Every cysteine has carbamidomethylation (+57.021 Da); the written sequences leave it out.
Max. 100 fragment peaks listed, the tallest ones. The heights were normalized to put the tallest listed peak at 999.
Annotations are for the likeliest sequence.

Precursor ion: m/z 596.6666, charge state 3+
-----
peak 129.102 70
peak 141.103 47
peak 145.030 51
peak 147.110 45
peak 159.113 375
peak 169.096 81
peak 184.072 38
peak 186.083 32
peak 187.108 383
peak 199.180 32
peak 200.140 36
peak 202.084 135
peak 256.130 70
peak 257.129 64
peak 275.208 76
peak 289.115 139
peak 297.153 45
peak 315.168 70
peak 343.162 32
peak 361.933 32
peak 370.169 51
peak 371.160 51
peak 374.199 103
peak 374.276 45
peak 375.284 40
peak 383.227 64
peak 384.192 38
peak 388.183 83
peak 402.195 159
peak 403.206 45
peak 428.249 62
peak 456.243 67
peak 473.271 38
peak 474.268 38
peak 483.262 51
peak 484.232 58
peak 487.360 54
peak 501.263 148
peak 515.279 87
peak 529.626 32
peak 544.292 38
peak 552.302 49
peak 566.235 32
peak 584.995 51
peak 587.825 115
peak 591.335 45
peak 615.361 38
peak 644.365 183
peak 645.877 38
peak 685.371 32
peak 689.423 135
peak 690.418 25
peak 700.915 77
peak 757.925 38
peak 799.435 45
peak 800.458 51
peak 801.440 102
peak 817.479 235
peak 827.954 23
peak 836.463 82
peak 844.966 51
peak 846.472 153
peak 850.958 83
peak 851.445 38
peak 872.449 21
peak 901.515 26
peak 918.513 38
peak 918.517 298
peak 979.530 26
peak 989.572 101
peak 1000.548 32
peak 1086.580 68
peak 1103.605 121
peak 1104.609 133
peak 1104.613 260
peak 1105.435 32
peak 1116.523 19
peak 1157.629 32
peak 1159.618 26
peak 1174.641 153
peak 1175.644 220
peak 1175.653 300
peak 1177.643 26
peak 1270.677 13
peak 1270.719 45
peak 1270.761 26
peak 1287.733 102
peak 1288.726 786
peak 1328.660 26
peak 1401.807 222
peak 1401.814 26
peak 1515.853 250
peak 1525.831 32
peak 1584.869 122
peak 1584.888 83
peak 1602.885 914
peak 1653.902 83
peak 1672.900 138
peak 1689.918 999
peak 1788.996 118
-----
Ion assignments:
275.208 y2 +KK
374.276 y3 +V
487.360 y4 +I
689.423 y6 +SD
817.479 y7 +Q
918.517 y8 +T
989.572 y9 +A
1103.605 y10 +N
552.302 y10^2+
1174.641 y11 +A
587.825 y11^2+
1287.733 y12 +I
644.365 y12^2+
700.915 y13^2+ +I
757.925 y14^2+ +N
801.440 y15^2+ +S
844.966 y16^2+ +S
187.108 b2 +VS
388.183 b4 +SN
501.263 b5 +I
799.435 b8 +IAN
129.102 y1-H2O
800.458 y7-NH3
901.515 y8-NH3
1086.580 y10-NH3
1157.629 y11-NH3
1270.719 y12-NH3
1584.869 y15-NH3
836.463 y16-NH3^2+
169.096 b2-H2O
256.130 b3-H2O
370.169 b4-H2O
371.160 b4-NH3
483.262 b5-H2O
484.232 b5-NH3
159.113 a2
473.271 a5
289.115 internal SSN
297.153 internal SNI-H2O
315.168 internal SNI
402.195 internal SSNI
428.249 internal SNII
1104.609 y10 iso1
1175.644 y11 iso1
Peptide call: VSSNIIANATQSDIVKK
Estimated confidence: 99%
PTMs: none
Molecular formula: C76H134N22O27
Calculated mass: 1786.9789 Da
Precursor mass error: -0.5 ppm
Cleavages seen: 14 of 16
Neutral mass: 1786.978 Da
Order not shown by the fragments: S12-D13

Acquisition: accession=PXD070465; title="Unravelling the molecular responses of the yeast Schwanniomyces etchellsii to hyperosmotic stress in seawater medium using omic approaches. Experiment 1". Conditions of this sample: organism: Schwanniomyces etchellsii; strain: CECT 11406; material: yeast cells. Protein cleavage by trypsin. Acquisition instrument: TripleTOF 6600+.